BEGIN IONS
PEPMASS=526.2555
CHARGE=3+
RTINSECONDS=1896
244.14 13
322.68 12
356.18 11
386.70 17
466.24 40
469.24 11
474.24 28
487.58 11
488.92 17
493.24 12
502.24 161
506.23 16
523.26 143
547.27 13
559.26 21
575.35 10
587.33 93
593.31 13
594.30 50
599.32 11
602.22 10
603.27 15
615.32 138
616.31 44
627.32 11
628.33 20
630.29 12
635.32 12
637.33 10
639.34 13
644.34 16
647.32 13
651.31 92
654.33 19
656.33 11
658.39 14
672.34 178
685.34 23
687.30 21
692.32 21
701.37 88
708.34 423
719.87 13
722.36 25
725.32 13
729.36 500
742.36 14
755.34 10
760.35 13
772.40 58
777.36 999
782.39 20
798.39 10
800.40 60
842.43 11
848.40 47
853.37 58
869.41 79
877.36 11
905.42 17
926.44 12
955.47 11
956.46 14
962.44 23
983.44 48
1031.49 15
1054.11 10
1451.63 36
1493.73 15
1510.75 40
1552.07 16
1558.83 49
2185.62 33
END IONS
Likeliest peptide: SKSYGANFSW[Dioxidation]NKR (confidence 0.75)
Neutral mass: 1575.745 Da
Fragment ions: 466.24 is b4 | 506.23 is b5-NH3 | 523.26 is b5 | 547.27 is y9-H2O++ | 594.30 is b6 | 635.32 is y4 | 708.34 is b7 | 722.36 is y5 | 869.41 is y6

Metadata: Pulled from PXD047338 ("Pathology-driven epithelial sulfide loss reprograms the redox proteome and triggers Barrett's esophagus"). Biological source: Homo sapiens. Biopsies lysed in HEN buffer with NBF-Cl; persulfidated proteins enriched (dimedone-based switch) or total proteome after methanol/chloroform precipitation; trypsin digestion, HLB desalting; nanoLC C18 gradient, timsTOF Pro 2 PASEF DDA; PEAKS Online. Conditions of this sample: material: esophageal biopsy. Protein cleavage by trypsin. Instrument: timsTOF Pro 2.